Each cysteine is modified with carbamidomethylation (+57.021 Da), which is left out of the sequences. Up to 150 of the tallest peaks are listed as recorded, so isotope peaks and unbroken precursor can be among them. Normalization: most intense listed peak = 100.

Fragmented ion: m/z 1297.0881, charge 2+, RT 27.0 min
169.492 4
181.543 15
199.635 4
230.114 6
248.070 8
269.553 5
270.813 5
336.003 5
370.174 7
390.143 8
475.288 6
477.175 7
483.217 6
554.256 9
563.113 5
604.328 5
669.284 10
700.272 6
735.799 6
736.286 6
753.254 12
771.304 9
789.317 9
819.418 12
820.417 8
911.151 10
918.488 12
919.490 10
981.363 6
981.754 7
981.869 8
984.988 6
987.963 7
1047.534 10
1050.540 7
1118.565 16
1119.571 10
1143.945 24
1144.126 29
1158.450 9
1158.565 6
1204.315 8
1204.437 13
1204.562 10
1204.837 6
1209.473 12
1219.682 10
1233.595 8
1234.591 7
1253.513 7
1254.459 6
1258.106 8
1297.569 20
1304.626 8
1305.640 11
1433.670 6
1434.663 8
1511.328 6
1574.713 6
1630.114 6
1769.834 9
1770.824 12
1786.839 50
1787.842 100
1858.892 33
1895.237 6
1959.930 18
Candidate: SCTQSATAPQQEADAEVNTETLNK (confident)
Mods: only the fixed ones
Monoisotopic mass: 2592.1610 Da
Precursor mass error: +0.3 ppm
Cleavages seen: 13 of 23
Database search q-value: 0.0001
Measured neutral mass: 2592.162 Da
Fragment annotation:
248.070	b2
390.143	int CTQ
475.288	y4
477.175	b4
483.217	int PQQE
554.256	int PQQEA
604.328	y5
669.284	int PQQEAD
736.286	b7
789.317	b8-18
819.418	y7
820.417	y7 M+1
918.488	y8
919.490	y8 M+1
1047.534	y9
1118.565	y10
1119.571	y10 M+1
1233.595	y11
1234.591	y11 M+1
1304.626	y12
1305.640	y12 M+1
1433.670	y13
1434.663	y13 M+1
1769.834	y16-17
1770.824	y16-17 M+1
1786.839	y16
1787.842	y16 M+1

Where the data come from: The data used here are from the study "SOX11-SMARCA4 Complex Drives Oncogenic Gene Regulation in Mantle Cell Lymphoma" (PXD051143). Species: Homo sapiens. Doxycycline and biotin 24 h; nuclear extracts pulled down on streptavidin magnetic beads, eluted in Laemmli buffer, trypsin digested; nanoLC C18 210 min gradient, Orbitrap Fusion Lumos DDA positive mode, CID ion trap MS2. Conditions of this sample: strain: JVM2; material: nuclear protein extract; genotype: BioID2-SOX11 fusion; treatment: doxycycline 0.1 ug/mL and biotin 50 uM; time: 24 h; extract: streptavidin pull-down of biotinylated proteins. The peptides come from proteins digested with trypsin. The peptide ions were fragmented by HCD; the mass spectrometer was Orbitrap Fusion Lumos.